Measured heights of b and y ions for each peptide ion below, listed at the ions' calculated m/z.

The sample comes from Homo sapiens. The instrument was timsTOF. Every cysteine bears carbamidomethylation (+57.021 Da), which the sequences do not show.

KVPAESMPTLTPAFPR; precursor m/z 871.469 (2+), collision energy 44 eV
419.240,1.00 y3
525.303,0.74 b5
587.330,0.52 y5
688.378,0.09 y6
999.562,0.95 y9
1155.608,0.75 b11
1217.635,0.38 y11
1323.698,0.87 b13
1346.677,0.50 y12

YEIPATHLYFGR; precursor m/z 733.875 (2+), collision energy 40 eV
293.113,1.00 b2
542.272,0.92 y4
655.356,0.47 y5
792.415,0.48 y6
964.500,0.38 y8
1061.553,0.16 y9
1174.637,0.62 y10

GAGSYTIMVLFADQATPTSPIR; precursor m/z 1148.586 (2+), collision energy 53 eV
385.256,0.74 y3
472.288,0.66 y4
650.314,0.62 b7
670.388,0.35 y6
771.436,0.66 y7
781.355,0.42 b8
842.473,0.30 y8
880.423,0.09 b9
970.532,0.59 y9
993.507,0.61 b10
1085.559,0.11 y10
1140.576,1.00 b11
1156.596,0.59 y11
1211.613,0.26 b12
1303.664,0.44 y12
1416.748,0.61 y13
1626.783,0.26 b16
1646.857,0.23 y15

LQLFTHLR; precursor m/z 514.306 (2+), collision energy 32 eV
355.234,0.67 b3
425.262,0.75 y3
526.310,1.00 y4
673.378,0.70 y5
740.409,0.26 b6
786.462,0.85 y6
914.521,0.25 y7

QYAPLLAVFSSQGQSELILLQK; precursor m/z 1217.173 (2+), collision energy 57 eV
292.129,0.38 b2
363.166,0.42 b3
388.255,0.41 y3
460.219,0.50 b4
501.340,1.00 y4
573.303,0.35 b5
614.424,0.48 y5
686.387,0.77 b6
727.508,0.36 y6
757.424,0.30 b7
856.493,0.08 b8
943.582,0.27 y8
1003.561,0.26 b9
1090.593,0.13 b10
1128.662,0.37 y10
1177.625,0.12 b11
1305.684,0.23 b12
1343.753,0.34 y12
1577.853,0.19 y14

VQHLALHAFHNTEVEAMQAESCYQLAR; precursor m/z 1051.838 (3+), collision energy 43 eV
359.240,0.30 y3
365.193,0.55 b3
487.299,0.52 y4
549.314,1.00 b5
634.836,0.67 b11^2+
650.362,0.69 y5
662.398,0.22 b6
685.360,0.36 b12^2+
749.881,0.37 b13^2+
778.845,0.06 y13^2+
810.393,0.22 y6
863.937,0.37 b15^2+
870.494,0.37 b8
897.425,0.29 y7
899.455,0.74 b16^2+
943.425,0.75 y16^2+
964.975,0.27 b17^2+
1017.563,0.26 b9
1026.467,0.65 y8
1029.005,0.46 b18^2+
1064.523,0.22 b19^2+
1097.504,0.40 y9
1129.045,0.38 b20^2+
1225.563,0.32 y10
1246.558,0.26 y21^2+
1252.576,0.57 b22^2+
1356.604,0.39 y11
1597.823,0.13 b14

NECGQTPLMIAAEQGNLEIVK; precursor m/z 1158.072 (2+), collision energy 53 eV
404.123,0.52 b3
488.308,0.58 y4
601.392,0.96 y5
690.251,0.41 b6
772.456,0.30 y7
900.388,0.21 b8
1029.557,0.70 y9
1031.428,0.63 b9
1100.595,1.00 y10
1171.632,0.72 y11
1284.716,0.11 y12

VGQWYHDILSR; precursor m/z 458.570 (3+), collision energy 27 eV
262.151,0.28 y2
370.706,0.56 y6^2+
375.235,0.06 y3
452.238,0.40 y7^2+
488.319,0.31 y4
545.277,0.42 y8^2+
600.296,0.27 b10^2+
603.346,1.00 y5
609.307,0.38 y9^2+
637.817,0.33 y10^2+
740.405,0.30 y6
903.468,0.39 y7
1089.548,0.32 y8

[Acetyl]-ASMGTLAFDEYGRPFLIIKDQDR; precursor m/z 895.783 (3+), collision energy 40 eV
332.127,0.33 b3
387.709,0.19 y6^2+
389.149,1.00 b4
418.204,0.54 y3
490.197,0.55 b5
500.793,0.30 y8^2+
533.231,0.28 y4
603.281,0.27 b6
622.854,0.69 y10^2+
661.326,0.31 y5
674.318,0.53 b7
729.415,0.32 y12^2+
774.410,0.27 y6
810.946,0.38 y13^2+
821.386,0.10 b8
875.468,0.22 y14^2+
887.495,0.33 y7
932.981,0.53 y15^2+
1000.579,0.14 y8
1006.515,0.76 y16^2+
1042.034,0.70 y17^2+
1065.456,0.18 b10
1098.576,0.66 y18^2+
1149.100,0.51 y19^2+
1177.611,0.59 y20^2+
1243.131,0.21 y21^2+
1244.700,0.33 y10
1286.647,0.22 y22^2+

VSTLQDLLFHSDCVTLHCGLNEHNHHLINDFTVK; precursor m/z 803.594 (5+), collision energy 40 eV
347.229,0.78 y3
494.297,0.17 y4
612.330,0.31 y10^2+
723.367,0.55 y6
737.881,0.81 y12^2+
757.409,0.81 b7
802.402,0.99 y13^2+
808.393,0.26 b14^2+
836.451,0.44 y7
944.477,1.00 y16^2+
949.535,0.57 y8
1086.594,0.72 y9
1329.637,0.63 y22^2+
1430.666,0.92 y24^2+

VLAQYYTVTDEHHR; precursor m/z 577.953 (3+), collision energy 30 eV
312.178,0.28 y2
397.681,0.19 y6^2+
412.255,0.36 b4
447.215,0.23 y7^2+
449.237,0.24 y3
497.739,0.30 y8^2+
575.319,0.14 b5
578.279,0.32 y4
579.270,0.79 y9^2+
660.802,0.68 y10^2+
693.306,0.56 y5
724.831,0.46 y11^2+
738.382,0.11 b6
760.350,1.00 y12^2+
794.354,0.71 y6
816.892,0.32 y13^2+
839.430,0.11 b7
893.422,0.58 y7
994.470,0.38 y8
1154.573,0.04 b10
1157.533,0.11 y9
1320.597,0.23 y10